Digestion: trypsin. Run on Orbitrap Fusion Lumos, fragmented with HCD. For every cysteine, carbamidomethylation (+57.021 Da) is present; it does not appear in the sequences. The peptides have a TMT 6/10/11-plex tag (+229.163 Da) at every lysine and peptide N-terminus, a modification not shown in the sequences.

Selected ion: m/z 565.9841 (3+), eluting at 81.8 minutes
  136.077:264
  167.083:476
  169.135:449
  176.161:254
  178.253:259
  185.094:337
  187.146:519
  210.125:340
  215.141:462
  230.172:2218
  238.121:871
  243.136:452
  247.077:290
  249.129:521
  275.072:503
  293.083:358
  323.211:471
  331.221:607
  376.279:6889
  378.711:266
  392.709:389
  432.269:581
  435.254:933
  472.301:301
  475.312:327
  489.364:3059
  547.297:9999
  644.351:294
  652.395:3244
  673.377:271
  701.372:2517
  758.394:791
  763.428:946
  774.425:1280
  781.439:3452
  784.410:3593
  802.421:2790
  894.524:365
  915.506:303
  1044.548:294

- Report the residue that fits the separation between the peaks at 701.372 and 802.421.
  The distance between the peaks is 101.049, which fits the residue mass of threonine (T), 101.048.

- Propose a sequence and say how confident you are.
  TTDPGTIEM(+31.99)LK
Conf.: 90%

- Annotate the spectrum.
  m/z 376.279: y1
m/z 489.364: y2
m/z 652.395: y3
m/z 781.439: y4
m/z 894.524: y5
m/z 331.221: b1
m/z 432.269: b2
m/z 547.297: b3
m/z 644.351: b4
m/z 701.372: b5
m/z 802.421: b6
m/z 915.506: b7
m/z 1044.548: b8
m/z 763.428: y4-H2O
m/z 784.410: b6-H2O
m/z 673.377: a5
m/z 774.425: a6
m/z 187.146: internal TI-CO
m/z 215.141: internal TI
m/z 243.136: internal IE
m/z 275.072: internal EM(+31.99)-H2O
m/z 293.083: internal EM(+31.99)
m/z 230.172: intact tag

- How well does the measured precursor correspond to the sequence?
  Computed m/z 565.9795, giving +8.1 ppm error.

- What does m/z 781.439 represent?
  Peak at m/z 781.439, assigned y4: the last 4 residues (EMLK), charge 1+.

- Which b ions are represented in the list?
  b1, b2, b3, b4, b5, b6, b7 and b8.